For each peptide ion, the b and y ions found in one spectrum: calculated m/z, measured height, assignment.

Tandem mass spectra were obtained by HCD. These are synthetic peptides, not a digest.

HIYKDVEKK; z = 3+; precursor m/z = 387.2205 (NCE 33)
147.113 43 y1
251.150 100 b2
275.208 43 y2
329.171 33 b5 2+
404.250 18 y3
414.214 40 b3
503.319 18 y4
618.346 30 y5
746.441 14 y6

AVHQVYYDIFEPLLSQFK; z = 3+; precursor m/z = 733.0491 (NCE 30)
147.113 8 y1
294.181 10 y2
416.750 39 y7 2+
436.230 13 b4
488.730 16 b8 2+
509.272 22 y4
535.299 26 b5
622.356 14 y5
698.362 10 b6
735.440 12 y6
832.493 100 y7
861.425 11 b7
961.535 21 y8
976.452 47 b8
1089.536 36 b9
1108.604 20 y9

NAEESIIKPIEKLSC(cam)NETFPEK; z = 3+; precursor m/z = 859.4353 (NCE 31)
147.113 16 y1
186.087 64 b2
187.108 20 y3 2+
276.155 7 y2
315.130 49 b3
373.208 100 y3
444.173 17 b4
520.277 17 y4
531.205 15 b5
621.324 9 y5
644.289 10 b6
676.829 7 y11 2+
741.351 8 y12 2+
757.373 7 b7
846.419 52 y14 2+
864.410 11 y7
967.009 28 y16 2+
1023.551 17 y17 2+
1024.440 6 y8
1067.067 32 y18 2+
1102.549 8 b19 2+
1111.472 31 y9
1131.588 23 y19 2+
1196.109 21 y20 2+
1224.557 19 y10
1691.831 11 y14

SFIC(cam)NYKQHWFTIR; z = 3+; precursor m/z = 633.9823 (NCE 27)
175.119 14 y1
235.108 61 b2
288.203 6 y2
348.192 10 b3
389.251 5 y3
430.232 7 y6 2+
536.319 30 y4
558.309 12 y8 2+
589.774 7 b9 2+
639.841 10 y9 2+
696.862 28 y10 2+
722.398 30 y5
776.878 100 y11 2+
833.420 92 y12 2+
859.457 11 y6
987.516 13 y7
1041.482 5 b8
1178.541 5 b9

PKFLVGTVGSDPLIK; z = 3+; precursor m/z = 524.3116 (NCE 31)
147.113 6 y1
226.155 7 b2
235.670 1 y4 2+
260.197 6 y2
293.192 1 b5 2+
336.700 1 y6 2+
365.211 2 y7 2+
372.226 3 b7 2+
373.223 3 b3
373.281 1 y3
414.745 6 y8 2+
421.760 2 b8 2+
470.334 43 y4
486.307 4 b4
543.314 2 y11 2+
551.301 2 b11 2+
585.361 14 y5
585.376 14 b5
642.397 4 b6
672.393 13 y6
673.390 5 y13 2+
729.414 100 y7
737.437 2 y14 2+
743.445 30 b7
828.483 14 y8
842.513 2 b8
899.535 1 b9
929.530 2 y9
986.552 3 y10
986.567 3 b10

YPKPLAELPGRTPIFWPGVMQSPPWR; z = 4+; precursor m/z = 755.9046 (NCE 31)
175.119 13 y1
229.629 1 y3 2+
261.123 12 b2
278.156 25 y4 2+
321.672 3 y5 2+
361.198 3 y2
385.701 3 y6 2+
389.218 31 b3
400.221 5 b7 2+
441.919 1 b12 3+
451.221 8 y7 2+
456.763 7 b8 2+
458.251 20 y3
486.271 2 b4
500.755 1 y8 2+
555.304 100 y4
577.792 93 y10 2+
599.355 3 b5
611.851 1 b11 2+
623.014 2 b16 3+
642.336 84 y5
662.375 6 b12 2+
670.392 5 b6
670.832 6 y11 2+
674.372 2 b18 3+
707.395 1 b19 3+
767.443 32 b14 2+
770.394 57 y6
799.435 13 b7
822.772 2 b22 3+
840.977 94 b15 2+
901.435 52 y7
912.519 17 b8
934.017 78 b16 2+
982.543 2 b17 2+
1000.503 7 y8
1011.054 30 b18 2+
1055.046 7 y18 2+
1057.525 19 y9
1060.588 19 b19 2+
1111.588 1 y19 2+
1126.108 5 b20 2+
1154.578 33 y10
1222.694 1 b11
1233.654 1 b22 2+
1323.742 1 b12
1340.657 1 y11
1680.947 1 b15

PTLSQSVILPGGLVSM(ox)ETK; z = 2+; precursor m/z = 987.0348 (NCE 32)
147.113 2 y1
199.108 22 b2
248.160 7 y2
312.192 17 b3
377.203 2 y3
399.224 19 b4
524.238 7 y4
527.282 18 b5
611.271 24 y5
614.314 17 b6
710.339 8 y6
713.383 16 b7
823.423 2 y7
826.467 17 b8
880.444 5 y8
937.466 7 y9
939.551 8 b9
1034.519 100 y10
1147.603 28 y11
1260.687 20 y12
1359.755 6 y13
1446.787 8 y14
1574.846 2 y15

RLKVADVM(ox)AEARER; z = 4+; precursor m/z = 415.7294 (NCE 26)
175.119 9 y1
199.647 1 b3 2+
230.635 1 y3 2+
249.182 27 b4 2+
266.154 100 y4 2+
270.192 11 b2
284.700 17 b5 2+
304.162 3 y2
310.513 1 b8 3+
326.499 6 y8 3+
330.675 2 y5 2+
342.214 26 b6 2+
364.842 1 y9 3+
366.193 21 y6 2+
388.521 5 y10 3+
391.748 12 b7 2+
398.287 60 b3
421.543 5 y11 3+
439.711 51 y7 2+
452.919 1 b12 3+
464.242 1 y12 3+
465.266 4 b8 2+
489.245 54 y8 2+
495.933 4 b13 3+
497.356 14 b4
500.784 5 b9 2+
501.936 4 y13 3+
531.300 2 y4
546.759 71 y9 2+
565.305 10 b10 2+
568.393 7 b5
582.277 75 y10 2+
631.812 8 y11 2+
683.420 7 b6
695.859 2 y12 2+
782.488 1 b7

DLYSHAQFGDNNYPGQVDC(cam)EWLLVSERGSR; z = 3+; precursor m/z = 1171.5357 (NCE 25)
175.119 8 y1
229.118 10 b2
238.140 7 y4 2+
346.178 14 y6 2+
392.182 10 b3
395.712 13 y7 2+
452.254 20 y8 2+
475.274 7 y4
508.796 13 y9 2+
601.836 20 y10 2+
616.273 32 b5
666.357 8 y11 2+
687.310 46 b6
691.348 10 y6
746.372 75 y12 2+
803.886 17 y13 2+
815.368 32 b7
853.420 9 y14 2+
917.449 6 y15 2+
945.960 11 y16 2+
962.437 19 b8
994.486 100 y17 2+
1076.018 13 y18 2+
1190.061 72 y20 2+
1247.574 16 y21 2+
1248.528 10 b11
1276.085 53 y22 2+
1349.619 44 y23 2+
1362.571 11 b12
1413.649 46 y24 2+
1449.167 63 y25 2+
1517.697 20 y26 2+
1525.634 21 b13
1561.213 10 y27 2+

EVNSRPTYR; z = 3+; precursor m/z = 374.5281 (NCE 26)
175.119 6 y1
268.645 5 y4 2+
338.182 3 y2
346.696 9 y5 2+
390.212 35 y6 2+
439.230 14 y3
447.233 100 y7 2+
496.767 5 y8 2+
536.283 16 y4

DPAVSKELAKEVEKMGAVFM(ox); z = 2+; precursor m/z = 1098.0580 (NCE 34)
166.053 25 y1
213.087 44 b2
284.124 100 b3
313.122 62 y2
383.193 38 b4
412.190 9 y3
470.225 17 b5
540.249 12 y5
598.320 7 b6
634.348 6 b12 2+
671.289 7 y6
727.362 25 b7
762.917 5 b14 2+
799.402 12 y14 2+
828.437 8 b15 2+
840.446 19 b8
856.948 4 b16 2+
863.449 4 y15 2+
892.467 24 b17 2+
906.965 4 y16 2+
911.483 14 b9
942.001 31 b18 2+
956.500 5 y17 2+
992.018 5 y18 2+
1015.535 19 b19 2+
1027.495 5 y9
1039.578 5 b10
1040.544 37 y19 2+
1168.621 8 b11
1267.689 8 b12
1284.633 8 y11
1355.670 6 y12
1396.732 5 b13